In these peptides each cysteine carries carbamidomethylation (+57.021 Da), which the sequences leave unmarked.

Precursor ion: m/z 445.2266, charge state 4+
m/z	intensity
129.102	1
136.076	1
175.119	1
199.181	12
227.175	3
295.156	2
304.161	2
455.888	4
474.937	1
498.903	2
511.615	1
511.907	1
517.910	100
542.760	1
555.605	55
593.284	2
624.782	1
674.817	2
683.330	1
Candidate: ILGEYTGRPSDREER
ID confidence: confident, 99%
Mods: none
Monoisotopic mass: 1776.8755 Da
Share of listed intensity explained: 97%
Bond coverage: 7 of 14
Observed mass: 1776.877 Da
Stretches of unproven order: Y5-D11, R12-E13
What each peak is: imm. Y at 136.076, y1 at 175.119, a2 at 199.181, b2 at 227.175, y4^2+ at 295.156, y2 at 304.161, y11^3+ at 455.888, y12^3+ at 498.903, y13^3+ at 517.910, y9-NH3^2+ at 542.760, y14^3+ at 555.605, y10-NH3^2+ at 593.284, y11-NH3^2+ at 674.817, y11^2+ at 683.330

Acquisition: Experimental condition: run type: standard. The peptide ions were fragmented by HCD. Origin: chemical peptide synthesis.